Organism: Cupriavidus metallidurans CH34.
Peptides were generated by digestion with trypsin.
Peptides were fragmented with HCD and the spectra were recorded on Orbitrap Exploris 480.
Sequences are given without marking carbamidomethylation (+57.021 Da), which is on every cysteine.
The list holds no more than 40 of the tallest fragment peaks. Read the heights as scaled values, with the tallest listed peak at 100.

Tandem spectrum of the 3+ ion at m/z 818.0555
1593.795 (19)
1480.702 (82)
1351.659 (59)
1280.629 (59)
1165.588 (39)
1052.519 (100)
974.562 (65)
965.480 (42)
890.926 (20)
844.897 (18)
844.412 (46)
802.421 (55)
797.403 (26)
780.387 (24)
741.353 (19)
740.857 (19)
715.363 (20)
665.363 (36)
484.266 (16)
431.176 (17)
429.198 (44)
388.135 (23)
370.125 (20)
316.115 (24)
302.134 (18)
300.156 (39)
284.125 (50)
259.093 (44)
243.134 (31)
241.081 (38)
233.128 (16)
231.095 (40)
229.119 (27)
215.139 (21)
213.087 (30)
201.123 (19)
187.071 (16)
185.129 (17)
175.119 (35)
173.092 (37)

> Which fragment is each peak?
- y1 +R, 175.119
- y5, 665.363
- y6 +H, 802.421
- y7 +Y, 965.480
- y8 +S, 1052.519
- y9 +I, 1165.588
- y10 +D, 1280.629
- y11 +A, 1351.659
- y12 +E, 1480.702
- y12^2, 740.857
- y13 +I, 1593.795
- y13^2, 797.403
- b2 +AT, 173.092
- b3 +E, 302.134
- b4 +E, 431.176
- b3-H2O, 284.125
- internal AI, 185.129
- internal DA, 187.071
- internal IS, 201.123
- internal TE-H2O, 213.087
- internal EL-CO, 215.139
- internal LD, 229.119
- internal TE, 231.095
- internal EE-H2O, 241.081
- internal EL, 243.134
- internal EE, 259.093
- internal LDA, 300.156
- internal EAD, 316.115
- internal EEE-H2O, 370.125
- internal EEE, 388.135
- internal ELDA, 429.198
- y12^2 iso1, 741.353

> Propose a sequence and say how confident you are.
ATEEELDAIEADISYHTELFR
Posterior probability: 99%